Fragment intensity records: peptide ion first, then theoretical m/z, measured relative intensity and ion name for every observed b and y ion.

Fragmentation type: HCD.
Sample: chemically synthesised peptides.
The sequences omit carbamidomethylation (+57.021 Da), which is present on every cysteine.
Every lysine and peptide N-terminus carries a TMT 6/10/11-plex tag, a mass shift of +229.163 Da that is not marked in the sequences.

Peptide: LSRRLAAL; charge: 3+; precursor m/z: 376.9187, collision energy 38
132.102=100 y1
203.139=30 y2
293.697=20 b3^2
343.254=22 b1
350.235=10 y6^2
371.748=22 b4^2
393.751=27 y7^2
428.290=10 b5^2
463.809=22 b6^2
499.327=8 b7^2
543.361=15 y5
586.387=10 b3

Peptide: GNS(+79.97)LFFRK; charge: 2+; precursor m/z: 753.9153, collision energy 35
287.192=30 b1
376.276=100 y1
401.235=37 b2
532.377=15 y2
679.445=19 y3
826.514=18 y4
939.598=24 y5

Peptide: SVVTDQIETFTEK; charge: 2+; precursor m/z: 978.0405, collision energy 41
317.202=100 b1
376.276=63 y1
416.271=97 b2
505.318=23 y2
515.339=56 b3
606.366=27 y3
616.387=16 b4
731.414=68 b5
753.434=14 y4
854.482=16 y5
859.472=32 b6
972.556=9 b7
983.525=11 y6
1096.609=3 y7
1101.599=8 b8
1202.647=3 b9
1224.667=3 y8
1339.694=2 y9
1440.742=2 y10

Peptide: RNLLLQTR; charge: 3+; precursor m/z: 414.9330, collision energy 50
175.119=100 y1
193.639=52 b1^2
250.661=65 b2^2
276.167=18 y2
307.203=27 b3^2
363.745=9 b4^2
386.271=12 b1
404.225=21 y3
500.314=10 b2
517.309=27 y4
613.398=11 b3
630.393=8 y5
726.482=7 b4
743.477=2 y6
857.520=2 y7

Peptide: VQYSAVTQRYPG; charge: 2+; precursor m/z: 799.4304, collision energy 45
173.092=83 y2
329.239=100 b1
336.155=14 y3
457.297=86 b2
492.257=13 y4
620.361=34 b3
631.856=3 b9^2
707.393=64 b4
721.363=9 y6
778.430=76 b5
820.431=4 y7
877.498=23 b6
891.468=5 y8
978.500=13 y9
1106.604=5 b8
1141.564=6 y10
1269.622=7 y11

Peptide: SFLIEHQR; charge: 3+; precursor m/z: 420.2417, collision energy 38
175.119=24 y1
220.622=15 y3^2
303.178=20 y2
317.202=37 b1
341.685=1 y5^2
440.236=38 y3
464.271=100 b2
569.279=39 y4
577.355=55 b3
682.363=11 y5
690.439=7 b4
795.447=1 y6
819.481=2 b5

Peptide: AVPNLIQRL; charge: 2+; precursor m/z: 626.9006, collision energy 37
132.102=2 y1
288.203=8 y2
301.207=100 b1
400.276=98 b2
416.262=8 y3
427.266=2 y7^2
497.328=2 b3
529.346=5 y4
561.353=17 b8^2
611.371=50 b4
642.430=5 y5
724.456=54 b5
756.473=5 y6
837.540=25 b6
853.525=82 y7
952.594=18 y8
965.598=8 b7

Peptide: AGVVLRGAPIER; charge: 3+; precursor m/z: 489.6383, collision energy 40
175.119=100 y1
257.653=7 y4^2
301.207=7 b1
304.162=6 y2
358.229=28 b2
399.733=3 y7^2
413.279=10 b6^2
417.246=5 y3
441.790=12 b7^2
457.297=82 b3
477.308=54 b8^2
505.809=3 y9^2
514.298=31 y4
525.835=18 b9^2
556.366=59 b4
582.377=14 b10^2
583.854=11 y11^2
585.336=9 y5
642.357=56 y6
646.898=16 b11^2
669.450=12 b5
953.609=2 b8
1010.611=2 y9
1050.662=1 b9
1109.679=6 y10

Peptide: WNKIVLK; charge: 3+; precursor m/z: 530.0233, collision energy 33
376.276=94 y1
416.250=26 b1
444.279=53 b3^2
489.360=71 y2
500.821=97 b4^2
550.355=99 b5^2
586.910=100 y6^2
588.428=68 y3
606.897=43 b6^2
701.512=28 y4